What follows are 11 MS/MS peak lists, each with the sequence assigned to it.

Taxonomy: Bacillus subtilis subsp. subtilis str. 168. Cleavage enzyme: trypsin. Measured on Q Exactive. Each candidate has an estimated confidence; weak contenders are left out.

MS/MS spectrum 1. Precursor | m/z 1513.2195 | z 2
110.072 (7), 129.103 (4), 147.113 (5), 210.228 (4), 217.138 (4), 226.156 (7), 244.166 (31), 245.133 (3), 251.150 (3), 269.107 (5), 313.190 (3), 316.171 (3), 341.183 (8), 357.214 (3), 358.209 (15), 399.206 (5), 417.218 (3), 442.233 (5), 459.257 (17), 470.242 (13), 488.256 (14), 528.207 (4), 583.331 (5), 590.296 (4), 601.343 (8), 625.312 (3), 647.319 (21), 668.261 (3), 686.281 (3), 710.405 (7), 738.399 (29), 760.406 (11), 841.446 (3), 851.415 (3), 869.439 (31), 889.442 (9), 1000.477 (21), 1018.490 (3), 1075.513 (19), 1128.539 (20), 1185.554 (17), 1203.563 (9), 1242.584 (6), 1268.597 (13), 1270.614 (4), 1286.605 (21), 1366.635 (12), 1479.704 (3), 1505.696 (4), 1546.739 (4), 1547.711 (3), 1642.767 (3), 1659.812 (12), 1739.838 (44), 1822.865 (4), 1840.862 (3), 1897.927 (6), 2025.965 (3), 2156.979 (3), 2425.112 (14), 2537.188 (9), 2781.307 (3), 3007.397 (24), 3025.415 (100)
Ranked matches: {"MLATAIHMMQGTPYIYQGEELGMTNPK": "very high"}
Theoretical neutral mass: 3024.4217 Da
Mass error: +0.9 ppm
From protein: Trehalose-6-phosphate hydrolase (treA, P39795)
Neutral mass: 3024.424 Da
Matched peaks:
1739.838	y15
244.166	y2
869.439	b8
738.399	b7
647.319	y6
1286.605	b12
1000.477	b9
1128.539	b10
1075.513	y10
1185.554	b11
459.257	y4
358.209	y3
488.256	b5
2425.112	y21
470.242	b5-H2O
1268.597	b12-H2O
1366.635	y12
1659.812	b15
760.406	y7
1203.563	y11
889.442	y8
601.343	b6
341.183	y3-NH3
110.072	imm(H)
226.156	y2-H2O
710.405	a7
269.107	internal-HM
442.233	y4-NH3
147.113	y1
583.331	b6-H2O
399.206	b4-H2O
590.296	y5
1546.739	b14
528.207	internal-HMMQ
129.103	y1-H2O
1822.865	b16
217.138	a2
2025.965	y18
1018.490	y9
841.446	a8
357.214	internal-LATA
316.171	b3
417.218	b4
1479.704	y13
1840.862	y16
245.133	b2
2781.307	y25
251.150	internal-IH
1642.767	y14
2156.979	y19

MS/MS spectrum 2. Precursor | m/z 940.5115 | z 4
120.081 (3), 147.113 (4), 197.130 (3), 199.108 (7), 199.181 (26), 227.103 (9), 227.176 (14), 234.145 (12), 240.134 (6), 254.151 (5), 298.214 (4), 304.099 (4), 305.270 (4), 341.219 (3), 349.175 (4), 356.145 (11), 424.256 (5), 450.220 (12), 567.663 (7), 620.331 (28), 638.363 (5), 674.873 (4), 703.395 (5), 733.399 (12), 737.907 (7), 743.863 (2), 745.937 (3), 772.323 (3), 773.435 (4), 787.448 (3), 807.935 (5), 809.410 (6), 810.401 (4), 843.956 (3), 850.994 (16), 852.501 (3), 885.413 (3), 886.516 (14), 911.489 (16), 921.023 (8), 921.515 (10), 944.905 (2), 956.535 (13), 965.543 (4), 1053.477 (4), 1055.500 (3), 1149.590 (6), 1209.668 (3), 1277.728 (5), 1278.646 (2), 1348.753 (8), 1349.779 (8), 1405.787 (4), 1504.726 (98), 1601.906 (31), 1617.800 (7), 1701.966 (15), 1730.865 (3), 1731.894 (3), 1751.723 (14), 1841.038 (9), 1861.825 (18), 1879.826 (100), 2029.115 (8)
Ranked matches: {"LIAGVDEVGRGPLAGPVVASAVILPEEC[+71.0371]EILGLTDSK": "high"}
From protein: Ribonuclease HII (rnhB, O31744)
Neutral mass: 3758.017 Da
Matched peaks:
1504.726	y13
1601.906	b17
620.331	y6
199.181	a2
850.994	b18^2
886.516	b19^2
227.176	b2
956.535	b21-H2O^2
450.220	y4
733.399	y7
234.145	y2
356.145	internal-PEE
921.515	b20-NH3^2
227.103	internal-PE
1841.038	b20-H2O
2029.115	b22
921.023	b20-H2O^2
1348.753	b14
1617.800	y14
199.108	internal-PE-CO
809.410	y14^2
1149.590	y10
1277.728	b13
254.151	internal-GPV
703.395	b15^2
1405.787	b15
147.113	y1
349.175	y3
965.543	b21^2
298.214	b3
674.873	b14^2
304.099	internal-EC[+71.0371]
1730.865	y15
197.130	internal-PV
772.323	internal-PEEC[+71.0371]EI
341.219	internal-IAGV
1278.646	y11
743.863	y13-H2O^2

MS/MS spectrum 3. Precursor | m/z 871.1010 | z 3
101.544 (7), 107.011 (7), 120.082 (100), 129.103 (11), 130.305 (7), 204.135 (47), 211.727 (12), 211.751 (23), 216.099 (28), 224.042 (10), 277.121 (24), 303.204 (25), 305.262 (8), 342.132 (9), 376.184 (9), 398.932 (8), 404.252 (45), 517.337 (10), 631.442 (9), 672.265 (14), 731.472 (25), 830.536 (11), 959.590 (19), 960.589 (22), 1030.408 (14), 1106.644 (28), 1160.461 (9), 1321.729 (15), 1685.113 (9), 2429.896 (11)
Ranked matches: {"ANGGSNTSPEDFLSQFEVTLLTVGK": "high"}
Theoretical neutral mass: 2610.2813 Da
Mass error: -0.1 ppm
From protein: Major biofilm matrix component (tasA, P54507)
Neutral mass: 2610.281 Da
Matched peaks:
120.082	imm(F)
204.135	y2
404.252	y4
216.099	internal-NT
1106.644	y10
303.204	y3
731.472	y7
277.121	internal-FE
960.589	y9 isotope
959.590	y9
1321.729	y12
1030.408	b11
672.265	b8-NH3
830.536	y8
129.103	y1-H2O
517.337	y5
342.132	internal-PED
1160.461	b12-NH3

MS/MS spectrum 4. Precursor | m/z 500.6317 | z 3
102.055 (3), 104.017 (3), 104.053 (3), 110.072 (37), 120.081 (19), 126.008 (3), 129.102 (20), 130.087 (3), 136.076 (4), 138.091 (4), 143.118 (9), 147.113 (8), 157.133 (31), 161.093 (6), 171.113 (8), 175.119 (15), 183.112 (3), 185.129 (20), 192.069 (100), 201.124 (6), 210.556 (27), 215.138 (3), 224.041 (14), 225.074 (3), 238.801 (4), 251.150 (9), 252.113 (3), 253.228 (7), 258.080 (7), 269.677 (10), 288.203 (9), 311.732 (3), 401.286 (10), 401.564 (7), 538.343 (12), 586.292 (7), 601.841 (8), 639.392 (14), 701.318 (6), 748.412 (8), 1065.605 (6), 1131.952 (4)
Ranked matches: {"ALLHNQAITHLLR": "very high"}
Theoretical neutral mass: 1498.8732 Da
Mass error: +0.0 ppm
From protein: Ribonuclease HIII (rnhC, P94541)
Neutral mass: 1498.873 Da
Matched peaks:
110.072	imm(H)
157.133	a2
185.129	b2
175.119	y1
639.392	y5
538.343	y4
401.286	y3
269.677	y4^2
288.203	y2
748.412	b7
601.841	y10^2
401.564	y10^3
1065.605	y9

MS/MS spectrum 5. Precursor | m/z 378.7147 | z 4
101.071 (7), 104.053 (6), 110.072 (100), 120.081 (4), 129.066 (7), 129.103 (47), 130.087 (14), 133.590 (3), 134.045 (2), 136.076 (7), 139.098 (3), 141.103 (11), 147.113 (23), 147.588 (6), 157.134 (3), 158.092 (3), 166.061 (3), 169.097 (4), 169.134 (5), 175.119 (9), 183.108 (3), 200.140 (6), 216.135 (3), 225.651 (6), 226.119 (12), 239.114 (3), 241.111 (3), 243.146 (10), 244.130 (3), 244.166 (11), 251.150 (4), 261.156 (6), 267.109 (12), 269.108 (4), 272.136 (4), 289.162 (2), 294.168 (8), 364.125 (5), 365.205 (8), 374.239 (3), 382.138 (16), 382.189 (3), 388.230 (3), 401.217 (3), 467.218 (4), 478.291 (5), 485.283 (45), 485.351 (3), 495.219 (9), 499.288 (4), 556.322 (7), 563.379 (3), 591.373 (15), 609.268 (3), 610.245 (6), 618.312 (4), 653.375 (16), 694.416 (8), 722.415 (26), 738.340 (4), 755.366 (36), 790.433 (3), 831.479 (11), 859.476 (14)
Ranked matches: {"RHAIIMHPAPVNR": "very high"}
Theoretical neutral mass: 1510.8303 Da
Mass error: -0.4 ppm
From protein: Aspartate carbamoyltransferase catalytic subunit (pyrB, P05654)
Neutral mass: 1510.830 Da
Matched peaks:
110.072	imm(H)
485.283	y4
722.415	b6
653.375	y6
591.373	b5
859.476	b7
141.103	internal-PA-CO
831.479	a7
243.146	y4^2
175.119	y1
294.168	b2
694.416	a6
365.205	b3
556.322	y5
104.053	imm(M)
147.588	b2^2
478.291	b4
169.097	internal-PA
272.136	y2-NH3
269.108	internal-MH
388.230	y3
563.379	a5
241.111	internal-MH-CO
183.108	b3^2
382.189	internal-IMH
790.433	y7
158.092	y1-NH3
289.162	y2

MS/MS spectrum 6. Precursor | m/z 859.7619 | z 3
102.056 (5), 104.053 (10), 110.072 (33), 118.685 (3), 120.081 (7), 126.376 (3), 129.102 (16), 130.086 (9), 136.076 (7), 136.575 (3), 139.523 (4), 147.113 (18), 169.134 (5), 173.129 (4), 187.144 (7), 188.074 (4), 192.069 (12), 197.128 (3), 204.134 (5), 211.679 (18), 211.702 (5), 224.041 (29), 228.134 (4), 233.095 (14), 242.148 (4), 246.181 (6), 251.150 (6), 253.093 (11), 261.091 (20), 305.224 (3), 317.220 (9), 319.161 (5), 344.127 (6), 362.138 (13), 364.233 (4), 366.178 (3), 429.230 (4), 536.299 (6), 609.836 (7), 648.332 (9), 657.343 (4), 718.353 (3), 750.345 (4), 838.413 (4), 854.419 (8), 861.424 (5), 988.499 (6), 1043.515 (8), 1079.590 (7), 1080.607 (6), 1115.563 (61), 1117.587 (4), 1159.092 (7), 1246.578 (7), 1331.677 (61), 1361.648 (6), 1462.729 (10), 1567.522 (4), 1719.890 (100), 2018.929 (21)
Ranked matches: {"METLQHLILHDMPNSEEIEAVK": "high"}
Theoretical neutral mass: 2576.2615 Da
Mass error: +0.9 ppm
From protein: Putative acyl--CoA ligase YdaB (ydaB, P96575)
Neutral mass: 2576.264 Da
Matched peaks:
1331.677	b11
1115.563	y10
110.072	imm(H)
2018.929	b17
261.091	b2
147.113	y1
129.102	y1-H2O
233.095	a2
362.138	b3
253.093	internal-HD
104.053	imm(M)
1462.729	b12
317.220	y3
130.086	y1-NH3
854.419	y15-NH3^2
1043.515	y18-NH3^2
1159.092	y20^2
1079.590	b9
1246.578	y11
246.181	y2
344.127	b3-H2O
251.150	internal-HL
1361.648	y12
102.056	imm(E)
429.230	y4-NH3
657.343	b11-H2O^2
242.148	internal-LQ
364.233	internal-HLI
366.178	internal-LHD

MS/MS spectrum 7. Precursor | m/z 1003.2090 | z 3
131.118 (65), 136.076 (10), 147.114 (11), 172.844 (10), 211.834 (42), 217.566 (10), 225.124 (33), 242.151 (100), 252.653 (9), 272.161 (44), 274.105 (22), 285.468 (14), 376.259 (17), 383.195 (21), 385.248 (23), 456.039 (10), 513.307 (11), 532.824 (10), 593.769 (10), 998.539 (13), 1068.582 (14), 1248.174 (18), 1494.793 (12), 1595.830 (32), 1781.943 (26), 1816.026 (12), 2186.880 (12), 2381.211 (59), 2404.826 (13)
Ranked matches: {"LQTGLISDAIDVSVTGGNVVFTRPIYSGK": "high"}
Theoretical neutral mass: 3006.6026 Da
Mass error: +0.9 ppm
From protein: Electron transfer flavoprotein subunit alpha (etfA, P94551)
Neutral mass: 3006.605 Da
Matched peaks:
242.151	b2
272.161	internal-TGL
225.124	b2-NH3
1595.830	y15
1781.943	y17
385.248	internal-TGLI
274.105	internal-SDA
383.195	b4-NH3
1248.174	y24^2
1068.582	y9
998.539	y19^2
1494.793	y14
147.114	y1
513.307	b5
136.076	imm(Y)

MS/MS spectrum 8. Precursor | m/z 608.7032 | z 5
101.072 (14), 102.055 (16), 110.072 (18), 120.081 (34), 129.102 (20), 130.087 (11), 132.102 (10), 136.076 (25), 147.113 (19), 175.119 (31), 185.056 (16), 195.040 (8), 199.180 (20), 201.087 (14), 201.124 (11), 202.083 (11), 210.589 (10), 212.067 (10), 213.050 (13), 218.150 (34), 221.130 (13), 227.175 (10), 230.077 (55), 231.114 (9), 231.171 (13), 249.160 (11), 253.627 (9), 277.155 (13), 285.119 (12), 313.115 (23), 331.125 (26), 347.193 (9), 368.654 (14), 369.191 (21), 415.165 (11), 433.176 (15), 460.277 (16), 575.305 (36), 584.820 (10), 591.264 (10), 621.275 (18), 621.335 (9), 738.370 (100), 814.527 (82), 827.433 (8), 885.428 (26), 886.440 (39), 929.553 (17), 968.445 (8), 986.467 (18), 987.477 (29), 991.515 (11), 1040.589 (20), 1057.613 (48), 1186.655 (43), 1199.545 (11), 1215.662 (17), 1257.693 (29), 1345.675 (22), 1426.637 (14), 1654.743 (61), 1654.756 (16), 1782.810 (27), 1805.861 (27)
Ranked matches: {"RPDHDDLYREELDQAEQDGLVTIRR": "very high"}
Theoretical neutral mass: 3038.4806 Da
Mass error: -0.3 ppm
From protein: Bifunctional cytochrome P450/NADPH--P450 reductase 2 (cypB, O08336)
Neutral mass: 3038.480 Da
Matched peaks:
814.527	y7
1654.743	b13
1057.613	y9
1186.655	y10
175.119	y1
1257.693	y11
1782.810	b14
136.076	imm(Y)
369.191	b3
1040.589	y9-NH3
110.072	imm(H)
621.275	b5
929.553	y8
102.055	imm(E)
101.072	imm(Q)
368.654	b6^2
1426.637	b11
584.820	y10-H2O^2
253.627	b4^2

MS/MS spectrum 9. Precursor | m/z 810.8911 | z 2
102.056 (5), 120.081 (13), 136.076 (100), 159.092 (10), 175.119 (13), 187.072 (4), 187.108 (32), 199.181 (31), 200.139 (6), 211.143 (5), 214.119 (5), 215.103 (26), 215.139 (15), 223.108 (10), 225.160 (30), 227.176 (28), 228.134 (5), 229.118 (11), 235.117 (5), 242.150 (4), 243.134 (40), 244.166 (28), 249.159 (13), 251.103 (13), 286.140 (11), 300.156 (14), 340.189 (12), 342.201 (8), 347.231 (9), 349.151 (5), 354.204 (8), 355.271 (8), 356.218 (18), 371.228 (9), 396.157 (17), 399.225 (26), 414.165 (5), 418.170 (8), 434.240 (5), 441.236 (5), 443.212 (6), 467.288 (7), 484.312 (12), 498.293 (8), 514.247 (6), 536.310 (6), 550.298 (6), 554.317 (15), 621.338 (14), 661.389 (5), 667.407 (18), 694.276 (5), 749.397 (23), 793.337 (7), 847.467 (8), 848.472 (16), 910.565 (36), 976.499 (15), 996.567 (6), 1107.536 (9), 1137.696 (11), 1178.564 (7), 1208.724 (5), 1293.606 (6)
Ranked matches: {"DVLDAMEADSNISLK": "high"}
Theoretical neutral mass: 1619.7713 Da
Mass error: -2.2 ppm
From protein: Glycerol kinase (glpK, P18157)
Neutral mass: 1619.768 Da
Matched peaks:
187.108	a2
215.103	b2
976.499	y9
347.231	y3
1107.536	y10
847.467	y8
1178.564	y11
1293.606	y12
443.212	b4
514.247	b5
102.056	imm(E)
661.389	y6

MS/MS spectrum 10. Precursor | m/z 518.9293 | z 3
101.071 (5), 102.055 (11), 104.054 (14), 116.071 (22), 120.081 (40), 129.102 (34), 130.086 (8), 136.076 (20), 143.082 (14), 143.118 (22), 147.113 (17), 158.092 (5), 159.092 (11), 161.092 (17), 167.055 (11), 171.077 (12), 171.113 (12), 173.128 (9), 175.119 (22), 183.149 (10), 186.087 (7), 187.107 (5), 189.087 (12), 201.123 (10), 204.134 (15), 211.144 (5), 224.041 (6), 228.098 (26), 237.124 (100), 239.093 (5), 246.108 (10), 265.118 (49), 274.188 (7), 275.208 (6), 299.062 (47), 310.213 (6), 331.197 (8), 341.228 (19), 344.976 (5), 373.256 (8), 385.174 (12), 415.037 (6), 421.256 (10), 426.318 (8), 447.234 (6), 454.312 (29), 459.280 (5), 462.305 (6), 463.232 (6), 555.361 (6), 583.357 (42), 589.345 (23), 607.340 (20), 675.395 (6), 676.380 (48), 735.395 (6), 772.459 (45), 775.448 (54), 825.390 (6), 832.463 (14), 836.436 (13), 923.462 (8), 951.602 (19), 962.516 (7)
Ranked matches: {"RLAIEM(ox)GSSFGWGK": "very high"}
Theoretical neutral mass: 1553.7660 Da
Mass error: +0.0 ppm
From protein: Transketolase (tkt, P45694)
Neutral mass: 1553.766 Da
Matched peaks:
583.357	b5
120.081	imm(F)
129.102	y1-H2O
454.312	b4
341.228	b3
147.113	y1
204.134	y2
104.054	imm(M)
159.092	imm(W)
102.055	imm(E)
426.318	a4
130.086	y1-NH3
447.234	y4
825.390	y8
555.361	a5
187.107	y2-NH3

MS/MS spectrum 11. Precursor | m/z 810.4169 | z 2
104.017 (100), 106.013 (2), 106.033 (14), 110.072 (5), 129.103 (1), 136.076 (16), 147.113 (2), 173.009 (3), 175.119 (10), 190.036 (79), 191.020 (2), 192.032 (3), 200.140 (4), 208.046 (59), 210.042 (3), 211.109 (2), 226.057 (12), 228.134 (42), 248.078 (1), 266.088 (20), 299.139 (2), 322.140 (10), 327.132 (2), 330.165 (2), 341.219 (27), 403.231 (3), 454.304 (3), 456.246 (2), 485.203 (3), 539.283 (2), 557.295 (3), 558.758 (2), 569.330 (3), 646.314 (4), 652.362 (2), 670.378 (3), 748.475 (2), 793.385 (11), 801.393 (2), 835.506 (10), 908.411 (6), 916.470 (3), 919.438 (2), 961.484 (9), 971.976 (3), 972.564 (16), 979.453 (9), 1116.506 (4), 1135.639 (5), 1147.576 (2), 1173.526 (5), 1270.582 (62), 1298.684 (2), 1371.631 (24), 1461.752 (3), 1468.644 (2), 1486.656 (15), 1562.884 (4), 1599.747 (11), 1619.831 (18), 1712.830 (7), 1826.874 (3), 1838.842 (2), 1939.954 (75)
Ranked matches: {"SAYYYHSAYLLIR": "high"}
Theoretical neutral mass: 1618.8144 Da
Mass error: +3.0 ppm
From protein: Regulatory protein RapG (rapG, O32294)
Neutral mass: 1618.819 Da
Matched peaks:
1619.831	precursor
136.076	imm(Y)
972.564	y8
835.506	y7
175.119	y1
322.140	b3
1135.639	y9
110.072	imm(H)
1461.752	y11
485.203	b4
1298.684	y10
748.475	y6